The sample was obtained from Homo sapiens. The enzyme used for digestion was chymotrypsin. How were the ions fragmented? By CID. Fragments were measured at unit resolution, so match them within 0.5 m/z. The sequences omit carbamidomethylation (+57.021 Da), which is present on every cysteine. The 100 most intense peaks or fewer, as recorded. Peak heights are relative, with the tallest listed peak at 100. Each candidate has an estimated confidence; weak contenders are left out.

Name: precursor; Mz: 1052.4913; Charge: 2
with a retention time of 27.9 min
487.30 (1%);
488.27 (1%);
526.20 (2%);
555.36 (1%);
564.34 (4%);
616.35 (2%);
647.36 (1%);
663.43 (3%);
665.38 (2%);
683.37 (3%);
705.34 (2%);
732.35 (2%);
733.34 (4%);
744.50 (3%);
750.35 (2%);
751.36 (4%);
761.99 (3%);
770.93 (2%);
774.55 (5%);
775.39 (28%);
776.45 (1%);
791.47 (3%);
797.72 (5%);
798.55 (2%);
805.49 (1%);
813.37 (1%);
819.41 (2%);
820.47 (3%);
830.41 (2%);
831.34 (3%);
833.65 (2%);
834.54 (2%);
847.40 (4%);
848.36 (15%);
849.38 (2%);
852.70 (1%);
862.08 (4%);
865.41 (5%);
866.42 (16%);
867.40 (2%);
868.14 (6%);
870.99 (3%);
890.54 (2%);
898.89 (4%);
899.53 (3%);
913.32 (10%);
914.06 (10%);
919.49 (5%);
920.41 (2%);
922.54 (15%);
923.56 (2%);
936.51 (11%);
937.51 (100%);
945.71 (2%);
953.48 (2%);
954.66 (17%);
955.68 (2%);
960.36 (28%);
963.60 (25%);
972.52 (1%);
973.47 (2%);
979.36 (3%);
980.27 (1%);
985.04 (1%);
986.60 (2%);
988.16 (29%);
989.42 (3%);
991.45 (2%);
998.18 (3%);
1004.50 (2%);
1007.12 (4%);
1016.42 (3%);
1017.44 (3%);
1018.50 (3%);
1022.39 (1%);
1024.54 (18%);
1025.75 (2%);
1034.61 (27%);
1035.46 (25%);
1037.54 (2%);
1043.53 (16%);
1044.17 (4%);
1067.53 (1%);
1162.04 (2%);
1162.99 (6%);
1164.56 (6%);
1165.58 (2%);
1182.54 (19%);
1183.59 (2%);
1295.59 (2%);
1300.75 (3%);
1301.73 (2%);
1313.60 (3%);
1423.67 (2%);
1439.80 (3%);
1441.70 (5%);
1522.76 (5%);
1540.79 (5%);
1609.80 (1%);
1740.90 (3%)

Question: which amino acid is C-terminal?
Cysteine (C)

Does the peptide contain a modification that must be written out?
No reportable modification.

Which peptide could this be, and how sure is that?
EHRLECGANDMKVSLGKC [99%]

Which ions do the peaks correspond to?
988.16: y17²⁺, 963.60: b17²⁺, 1182.54: b10, 954.66: b17-H2O²⁺, 1043.53: prec-H2O²⁺, 922.54: y8, 936.51: b8-NH3, 1164.56: b10-H2O, 919.49: y16²⁺, 1540.79: b13, 865.41: b7-NH3, 774.55: y7-NH3, 1441.70: b12, 1522.76: b13-H2O, 564.34: y5, 1313.60: b11, 1439.80: y13, 663.43: y6, 791.47: y7, 1740.90: b15, 665.38: b5, 1183.59: b10 iso1, 923.56: y8 iso1, 1423.67: b12-H2O

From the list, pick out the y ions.
y5, y6, y7, y8, y13, y16 and y17.

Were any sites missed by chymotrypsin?
The enzyme failed to cut after L4 and L15, giving a count of 2.

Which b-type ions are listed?
b5, b10, b11, b12, b13, b15 and b17.